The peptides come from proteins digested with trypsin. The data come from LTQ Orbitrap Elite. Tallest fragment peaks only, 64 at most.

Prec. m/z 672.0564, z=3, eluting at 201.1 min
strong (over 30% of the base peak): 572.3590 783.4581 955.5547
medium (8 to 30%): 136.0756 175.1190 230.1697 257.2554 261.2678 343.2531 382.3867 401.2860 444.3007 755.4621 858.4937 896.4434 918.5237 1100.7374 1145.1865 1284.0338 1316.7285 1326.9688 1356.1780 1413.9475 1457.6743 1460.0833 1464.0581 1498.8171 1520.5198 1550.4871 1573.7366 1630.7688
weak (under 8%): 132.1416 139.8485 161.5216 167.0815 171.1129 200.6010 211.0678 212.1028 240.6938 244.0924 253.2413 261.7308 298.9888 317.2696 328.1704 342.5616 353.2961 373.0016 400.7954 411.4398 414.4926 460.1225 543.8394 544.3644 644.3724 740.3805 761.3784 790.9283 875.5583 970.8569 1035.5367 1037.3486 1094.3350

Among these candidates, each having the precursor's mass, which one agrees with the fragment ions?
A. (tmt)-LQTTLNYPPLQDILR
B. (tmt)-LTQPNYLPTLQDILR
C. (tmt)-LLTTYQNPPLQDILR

B ((tmt)-LTQPNYLPTLQDILR). b and y ion matches: 6 for A, 9 for B and 5 for C.

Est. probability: 99%
Fragment ions:
  136.0756 Y immonium
  175.1190 y1
  212.1028 int. PN
  230.1697 tag ion
  244.0924 int. QD
  343.2531 b1
  401.2860 y3
  444.3007 b2
  544.3644 a3
  572.3590 b3
  644.3724 y5
  755.4621 a5
  783.4581 b5
  858.4937 y7
  955.5547 y8